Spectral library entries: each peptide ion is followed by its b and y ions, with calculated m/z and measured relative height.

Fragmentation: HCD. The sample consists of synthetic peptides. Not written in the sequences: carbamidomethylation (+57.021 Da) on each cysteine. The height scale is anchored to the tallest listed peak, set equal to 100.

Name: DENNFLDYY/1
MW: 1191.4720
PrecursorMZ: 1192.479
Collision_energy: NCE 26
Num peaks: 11
245.077 5 b2
345.145 5 y2
359.120 8 b3
460.171 3 y3
473.163 33 b4
573.255 5 y4
620.231 100 b5
720.324 5 y5
733.315 26 b6
848.342 23 b7
1011.405 23 b8

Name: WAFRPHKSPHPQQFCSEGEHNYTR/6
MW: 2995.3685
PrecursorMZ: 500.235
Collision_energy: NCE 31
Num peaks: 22
175.119 14 y1
258.124 10 b2
276.167 12 y2
345.670 47 y5^2+
438.702 90 y7^2+
447.904 6 b11^3+
462.254 9 b7^2+
490.590 35 b12^3+
503.223 28 y8^2+
533.276 78 b13^3+
546.739 100 y9^2+
553.273 52 y4
561.293 4 b4
582.299 25 b14^3+
622.825 37 b10^2+
626.754 19 y10^2+
671.352 15 b11^2+
690.332 29 y5
735.381 16 b12^2+
799.410 25 b13^2+
872.945 8 b14^2+
876.396 16 y7

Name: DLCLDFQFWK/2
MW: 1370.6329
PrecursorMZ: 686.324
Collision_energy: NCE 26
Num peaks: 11
147.113 17 y1
229.118 18 b2
333.192 18 y2
389.149 65 b3
480.261 21 y3
572.268 59 y8^2+
608.319 8 y4
755.388 30 y5
870.414 100 y6
983.499 94 y7
1143.529 74 y8

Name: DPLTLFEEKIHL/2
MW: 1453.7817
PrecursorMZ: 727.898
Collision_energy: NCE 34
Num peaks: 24
132.102 2 y1
213.087 81 b2
269.161 100 y2
326.171 73 b3
382.245 21 y3
427.219 68 b4
458.250 8 y7^2+
510.340 21 y4
514.792 4 y8^2+
540.303 15 b5
565.316 12 y9^2+
621.858 4 y10^2+
639.382 21 y5
662.351 6 b11^2+
670.385 27 y11^2+
687.371 9 b6
768.425 29 y6
816.414 5 b7
915.493 67 y7
945.456 3 b8
1028.578 40 y8
1129.625 47 y9
1186.635 8 b10
1242.709 10 y10

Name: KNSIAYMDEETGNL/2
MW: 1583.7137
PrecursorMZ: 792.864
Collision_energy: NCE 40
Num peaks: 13
132.102 46 y1
243.145 96 b2
246.145 61 y2
303.166 23 y3
330.177 57 b3
404.214 17 y4
443.261 56 b4
514.298 74 b5
677.362 100 b6
808.402 46 b7
923.429 65 b8
1052.472 33 b9
1181.514 12 b10